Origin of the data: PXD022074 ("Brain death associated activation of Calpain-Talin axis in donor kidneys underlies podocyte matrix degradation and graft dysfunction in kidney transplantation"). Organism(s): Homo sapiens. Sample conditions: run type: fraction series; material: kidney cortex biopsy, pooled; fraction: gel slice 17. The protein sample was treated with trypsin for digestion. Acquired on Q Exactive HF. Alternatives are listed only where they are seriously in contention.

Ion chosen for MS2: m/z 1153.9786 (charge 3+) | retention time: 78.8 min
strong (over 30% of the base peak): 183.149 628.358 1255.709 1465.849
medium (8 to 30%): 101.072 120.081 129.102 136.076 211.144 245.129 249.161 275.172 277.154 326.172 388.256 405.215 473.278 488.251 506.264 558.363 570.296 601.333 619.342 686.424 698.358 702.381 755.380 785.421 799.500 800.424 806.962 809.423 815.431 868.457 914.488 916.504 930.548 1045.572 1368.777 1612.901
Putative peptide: YLQTLTTIAAEKNSTIVFPLPIDMLQGIIGAK - 0.90
Mods: none
Mass error: +1.2 ppm
Explained intensity: 90%
Backbone bonds with an ion: 15 of 31
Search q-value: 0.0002
From protein: Stomatin (STOM, P27105)
Location: 252-283
Observed mass: 3458.914 Da
Residues the ladder does not order: Y1-L2, T6-V17, P21-I22, G27-I28, G30-K32
Annotated peaks:
101.072 Q immonium
120.081 F immonium
129.102 y1-H2O
136.076 Y immonium
183.149 PL-CO internal
211.144 PL internal
245.129 FP internal
249.161 a2
275.172 y3
277.154 b2
326.172 PID internal
388.256 y4
405.215 b3
488.251 b4-H2O
506.264 b4
558.363 y6
570.296 PIDML internal
601.333 b5-H2O
619.342 b5
628.358 y12²⁺
686.424 y7
698.358 PIDMLQ internal
702.381 b6-H2O
799.500 y8
806.962 y15²⁺
809.423 b15-H2O²⁺
916.504 b8-H2O
930.548 y9
1045.572 y10
1255.709 y12
1368.777 y13
1465.849 y14
1612.901 y15